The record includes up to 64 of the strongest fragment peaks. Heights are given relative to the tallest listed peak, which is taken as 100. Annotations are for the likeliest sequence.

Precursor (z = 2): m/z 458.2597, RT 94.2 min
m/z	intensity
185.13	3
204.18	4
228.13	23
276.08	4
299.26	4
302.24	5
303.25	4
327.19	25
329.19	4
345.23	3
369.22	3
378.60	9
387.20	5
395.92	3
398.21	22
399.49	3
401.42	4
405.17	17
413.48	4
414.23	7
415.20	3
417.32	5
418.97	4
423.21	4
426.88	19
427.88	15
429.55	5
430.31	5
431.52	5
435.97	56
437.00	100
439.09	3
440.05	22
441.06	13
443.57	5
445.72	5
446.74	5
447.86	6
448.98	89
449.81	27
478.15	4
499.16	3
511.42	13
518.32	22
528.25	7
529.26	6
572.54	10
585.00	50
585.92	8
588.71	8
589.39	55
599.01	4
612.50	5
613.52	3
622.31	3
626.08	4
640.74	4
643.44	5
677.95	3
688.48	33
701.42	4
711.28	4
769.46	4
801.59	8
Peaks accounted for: 276.08 -> y2 +EK, 405.17 -> y3 +E, 518.32 -> y4 +L, 589.39 -> y5 +A, 688.48 -> y6 +V, 801.59 -> y7 +L, 228.13 -> b2 +(+43.01)-AL, 327.19 -> b3 +V, 398.21 -> b4 +A, 511.42 -> b5 +L, 769.46 -> b7 +EE, 387.20 -> y3-H2O, 622.31 -> b6-H2O, 299.26 -> a3, 448.98 -> prec-H2O++
Peptide: (+43.01)-ALVALEEK
Estimated confidence: 0.90
Alternative assignments: none
PTMs: carbamylation on the N-terminus
Chemical formula: C40H70N10O14
Bonds covered: 7 of 7
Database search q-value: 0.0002
Protein's organism: Bacillus subtilis

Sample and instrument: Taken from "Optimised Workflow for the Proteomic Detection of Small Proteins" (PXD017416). Origin (species): Bacillus subtilis subsp. subtilis str. 168. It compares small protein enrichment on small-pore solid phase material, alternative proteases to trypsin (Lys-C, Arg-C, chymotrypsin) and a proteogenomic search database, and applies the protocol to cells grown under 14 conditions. The sample: strain: 168 trp+; material: cells; extract: Lys-C digest; method: LTQ Orbitrap Elite, CID. Digestion enzyme: trypsin. Fragmentation was carried out by CID. Fragment tolerance: 0.5 m/z.